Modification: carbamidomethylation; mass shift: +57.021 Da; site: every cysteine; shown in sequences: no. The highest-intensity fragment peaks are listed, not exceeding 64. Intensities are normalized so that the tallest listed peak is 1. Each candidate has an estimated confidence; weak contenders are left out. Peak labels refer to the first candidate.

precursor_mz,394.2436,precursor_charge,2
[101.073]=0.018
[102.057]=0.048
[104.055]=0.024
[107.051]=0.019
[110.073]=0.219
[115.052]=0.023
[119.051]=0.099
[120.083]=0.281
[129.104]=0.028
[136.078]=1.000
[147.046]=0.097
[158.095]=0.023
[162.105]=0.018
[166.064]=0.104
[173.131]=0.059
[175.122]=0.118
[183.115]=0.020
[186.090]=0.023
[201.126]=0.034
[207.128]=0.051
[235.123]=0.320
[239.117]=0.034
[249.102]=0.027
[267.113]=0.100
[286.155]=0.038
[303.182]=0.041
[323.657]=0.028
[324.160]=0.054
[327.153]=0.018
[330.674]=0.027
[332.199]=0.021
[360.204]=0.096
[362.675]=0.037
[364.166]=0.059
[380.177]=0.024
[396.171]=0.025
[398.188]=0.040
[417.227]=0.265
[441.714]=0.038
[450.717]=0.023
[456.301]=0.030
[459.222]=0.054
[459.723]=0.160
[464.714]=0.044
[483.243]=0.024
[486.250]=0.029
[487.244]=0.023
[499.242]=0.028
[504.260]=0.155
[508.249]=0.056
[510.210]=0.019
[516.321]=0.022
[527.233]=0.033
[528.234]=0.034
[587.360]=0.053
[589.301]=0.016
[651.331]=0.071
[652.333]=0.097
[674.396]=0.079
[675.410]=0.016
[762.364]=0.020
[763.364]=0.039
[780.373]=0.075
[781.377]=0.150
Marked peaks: 101.073 = imm. Q; 129.104 = y_1-H2O; 173.131 = a_2; 183.115 = b_2-H2O; 201.126 = b_2; 332.199 = y_3; 516.321 = y_5; 587.360 = y_6; 674.396 = y_7
Putative peptide: ISAAIQGK (90%)
PTMs: none
Elemental formula: C34H62N10O11
Calculated mass: 786.4600 Da
Matched intensity: 7%
Backbone bonds with an ion: 4 of 7
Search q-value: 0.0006
Protein match: Cell shape-determining protein MreC (mreC, A0A1D2KDT8)
Location: 183-190
Observed mass: 786.473 Da
Further peaks fit a co-eluting peptide: YPHEFSGGQR/3 at m/z 393.19, with 175.122 = y_1; 303.182 = y_2; 360.204 = y_3; 398.188 = b_3; 417.227 = y_4; 504.260 = y_5; 527.233 = b_4; 651.331 = y_6; 780.373 = y_7

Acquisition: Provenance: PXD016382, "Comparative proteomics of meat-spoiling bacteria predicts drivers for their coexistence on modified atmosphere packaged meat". Sample conditions: material: bacterial cells; medium: meat simulation medium; time: exponential growth phase. Enzyme used for proteolysis: trypsin. Spectra were acquired by HCD fragmentation; the instrument was Q Exactive HF-X.